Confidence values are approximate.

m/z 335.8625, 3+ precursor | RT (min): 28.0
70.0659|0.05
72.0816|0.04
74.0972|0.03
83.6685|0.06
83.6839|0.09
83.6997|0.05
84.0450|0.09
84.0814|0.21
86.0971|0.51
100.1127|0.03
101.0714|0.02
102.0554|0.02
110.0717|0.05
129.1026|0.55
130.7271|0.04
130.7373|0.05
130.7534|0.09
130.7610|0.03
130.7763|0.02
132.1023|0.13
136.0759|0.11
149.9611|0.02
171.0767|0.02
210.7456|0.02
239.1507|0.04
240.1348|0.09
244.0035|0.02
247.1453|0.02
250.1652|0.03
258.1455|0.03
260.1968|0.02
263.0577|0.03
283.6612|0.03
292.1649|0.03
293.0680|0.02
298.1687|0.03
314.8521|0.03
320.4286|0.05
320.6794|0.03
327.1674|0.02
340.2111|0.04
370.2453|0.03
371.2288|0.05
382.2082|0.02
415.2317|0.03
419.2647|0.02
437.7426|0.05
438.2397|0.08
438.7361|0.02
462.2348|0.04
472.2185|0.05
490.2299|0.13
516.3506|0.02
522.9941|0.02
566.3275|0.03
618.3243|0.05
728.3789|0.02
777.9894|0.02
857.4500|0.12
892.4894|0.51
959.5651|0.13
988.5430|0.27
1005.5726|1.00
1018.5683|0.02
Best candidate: [-17.0265]-QSKYKQKL
Confidence in the match: 99%
Not ruled out: n/a
Calculated mass: 1004.5655 Da | Share of listed intensity explained: 49% | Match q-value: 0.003 | Source protein: Epithelial-stromal interaction protein 1 (EPSTI1, Q96J88) | Taxon: Homo sapiens | Measured neutral mass: 1004.566 Da | Order taken from the database: Q1-K3
Fragment annotation: a1 84.0450, immonium K-17 84.0814, immonium L/I 86.0971, immonium Q 101.0714, y1 132.1023, immonium Y 136.0759, a2 171.0767, y4-17^2 250.1652, y2 260.1968, b3 327.1674, y5^2 340.2111, y3-18 370.2453, y3-17 371.2288, b7^2 437.7426, a4 462.2348, b4-18 472.2185, b4 490.2299, y4 516.3506, b5 618.3243, b6-18 728.3789, b7-17 857.4500, prec 1005.5726

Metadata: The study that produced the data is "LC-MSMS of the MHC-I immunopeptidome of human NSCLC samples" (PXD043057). Source species: Homo sapiens. Experimental condition: material: lung tumor tissue; clinical group: non-small cell lung carcinoma; extract: MHC class I immunoprecipitation (W6/32), eluted peptides. Was there a digestion step? No, the peptides were measured without protease treatment. Instrument = orbitrap.